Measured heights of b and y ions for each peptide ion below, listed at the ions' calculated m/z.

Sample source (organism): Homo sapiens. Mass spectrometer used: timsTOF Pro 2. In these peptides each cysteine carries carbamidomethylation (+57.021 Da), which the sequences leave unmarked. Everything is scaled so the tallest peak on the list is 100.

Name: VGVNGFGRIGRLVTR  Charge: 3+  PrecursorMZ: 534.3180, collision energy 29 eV
488.319 33 y4
557.317 57 b11(2+)
574.298 36 b6
587.862 69 y10(2+)
616.373 21 y11(2+)
644.420 24 y5
663.394 33 b13(2+)
673.394 41 y12(2+)
713.917 18 b14(2+)
722.928 15 y13(2+)
751.439 100 y14(2+)
787.421 35 b8
900.505 11 b9
957.526 30 b10

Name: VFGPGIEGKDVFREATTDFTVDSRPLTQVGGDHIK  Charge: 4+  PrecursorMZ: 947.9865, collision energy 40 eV
397.256 46 y3
571.324 66 b6
700.366 53 b7
704.389 65 y13(2+)
954.500 100 y9
960.479 43 b18(2+)
1191.584 77 b22(2+)

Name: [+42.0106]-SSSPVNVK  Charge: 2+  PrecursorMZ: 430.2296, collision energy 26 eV
360.224 19 y3
459.293 43 y4
556.345 100 y5
643.377 63 y6
730.409 21 y7

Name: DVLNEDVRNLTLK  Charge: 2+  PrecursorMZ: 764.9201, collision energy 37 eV
260.197 100 y2
686.299 54 b6
744.473 70 y6
785.368 63 b7
843.541 66 y7
941.469 68 b8
958.568 81 y8
1055.512 66 b9
1087.611 64 y9
1168.596 55 b10
1201.654 18 y10
1269.643 28 b11
1314.738 38 y11
1382.727 41 b12

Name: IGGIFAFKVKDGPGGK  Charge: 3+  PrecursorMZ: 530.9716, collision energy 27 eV
341.218 25 b4
358.208 28 y4
415.230 50 y5
516.795 30 y10(2+)
530.257 19 y6
531.329 25 b10(2+)
552.314 32 y11(2+)
625.848 69 y12(2+)
658.352 23 y7
682.390 39 y13(2+)
710.901 7 y14(2+)
722.901 33 b15(2+)
739.412 100 y15(2+)
757.420 31 y8
834.487 16 b8
885.515 20 y9
1032.584 13 y10
1103.621 24 y11

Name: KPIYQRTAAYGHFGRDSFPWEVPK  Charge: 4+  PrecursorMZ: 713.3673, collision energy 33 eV
226.155 46 b2
244.166 73 y2
339.239 55 b3
343.234 26 y3
393.735 100 b6(2+)
502.302 56 b4
596.827 69 b10(2+)
658.356 36 y5
693.867 63 b12(2+)
767.402 37 b13(2+)
801.397 43 y13(2+)
911.439 55 y15(2+)
946.958 52 y16(2+)
1048.527 66 b18(2+)
1190.093 82 b20(2+)
1254.614 66 b21(2+)

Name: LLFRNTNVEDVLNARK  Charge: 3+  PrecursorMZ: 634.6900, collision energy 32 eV
227.175 26 b2
301.193 56 y5(2+)
303.214 50 y2
350.727 52 y6(2+)
373.221 46 b6(2+)
408.240 36 y7(2+)
430.243 36 b7(2+)
472.762 49 y8(2+)
479.777 49 b8(2+)
488.294 100 y4
522.296 15 y9(2+)
544.298 59 b9(2+)
601.378 81 y5
601.812 60 b10(2+)
651.346 35 b11(2+)
700.446 36 y6
745.436 20 b6
815.473 57 y7
838.447 94 y14(2+)
859.478 66 b7
894.989 36 y15(2+)
944.516 58 y8
958.547 46 b8
1043.584 33 y9
1157.627 22 y10
1202.616 26 b10
1301.685 34 b11